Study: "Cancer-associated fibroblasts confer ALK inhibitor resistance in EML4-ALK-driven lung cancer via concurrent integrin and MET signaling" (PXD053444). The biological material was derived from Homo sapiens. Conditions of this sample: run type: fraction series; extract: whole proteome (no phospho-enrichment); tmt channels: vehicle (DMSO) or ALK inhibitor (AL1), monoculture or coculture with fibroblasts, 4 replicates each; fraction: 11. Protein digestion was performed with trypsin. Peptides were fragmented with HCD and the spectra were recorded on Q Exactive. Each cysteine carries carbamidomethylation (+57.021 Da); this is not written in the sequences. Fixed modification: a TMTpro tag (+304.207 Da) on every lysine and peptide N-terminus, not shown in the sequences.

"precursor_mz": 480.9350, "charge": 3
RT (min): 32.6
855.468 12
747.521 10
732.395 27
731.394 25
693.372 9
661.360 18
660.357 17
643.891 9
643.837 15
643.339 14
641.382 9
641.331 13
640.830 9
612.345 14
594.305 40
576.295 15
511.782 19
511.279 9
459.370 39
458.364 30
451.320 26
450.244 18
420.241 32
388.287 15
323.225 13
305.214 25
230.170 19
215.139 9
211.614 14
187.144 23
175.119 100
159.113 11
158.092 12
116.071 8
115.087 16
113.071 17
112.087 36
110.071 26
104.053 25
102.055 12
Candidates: {"DSSVAARFQR": "very strong"}
Modified residues: only the fixed ones
Molecular formula: C55[13C]7H102N18[15N]2O19
Matched intensity: 42%
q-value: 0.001
From protein: Cleavage and polyadenylation specificity factor subunit 5 (NUDT21, O43809)
Protein's organism: Homo sapiens
Order taken from the database: A5-R7, F8-Q9
Labelled peaks:
immonium R-NH3 112.087
y1-NH3 158.092
y1 175.119
cleaved tag 305.214
b1 420.241
y3 450.244
y9 2+ 511.279
b3-H2O 576.295
b3 594.305
y5-NH3 660.357
b4 693.372
y6-NH3 731.394